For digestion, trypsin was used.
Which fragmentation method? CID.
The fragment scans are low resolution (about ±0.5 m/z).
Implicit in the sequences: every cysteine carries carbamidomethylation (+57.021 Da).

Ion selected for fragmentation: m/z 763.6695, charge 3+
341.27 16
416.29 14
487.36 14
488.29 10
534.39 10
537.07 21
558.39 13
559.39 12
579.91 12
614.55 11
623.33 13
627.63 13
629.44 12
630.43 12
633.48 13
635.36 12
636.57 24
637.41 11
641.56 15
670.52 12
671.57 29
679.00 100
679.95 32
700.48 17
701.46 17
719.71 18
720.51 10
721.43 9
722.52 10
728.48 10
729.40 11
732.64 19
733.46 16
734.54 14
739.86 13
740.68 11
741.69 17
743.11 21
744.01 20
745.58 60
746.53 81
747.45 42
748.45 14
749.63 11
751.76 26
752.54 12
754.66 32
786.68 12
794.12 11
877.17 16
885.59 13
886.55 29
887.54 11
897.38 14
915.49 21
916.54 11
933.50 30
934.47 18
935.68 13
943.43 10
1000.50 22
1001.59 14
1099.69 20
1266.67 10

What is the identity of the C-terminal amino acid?
Arginine, written R.

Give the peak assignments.
y5: 700.48
y7 +DQ: 943.43
y8 +G: 1000.50
y10(2+) +SA: 579.91
y11(2+) +T: 630.43
y12(2+) +P: 679.00
y14(2+) +TE: 794.12
b9: 933.50
b17(2+): 877.17
b9-18: 915.49
b13-18(2+): 636.57
b15-18(2+): 722.52
b9-18+i: 916.54

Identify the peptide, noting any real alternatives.
LSSLSSQTEPTSAGDQYDCSR
Certainty: near certain
Next best: n/a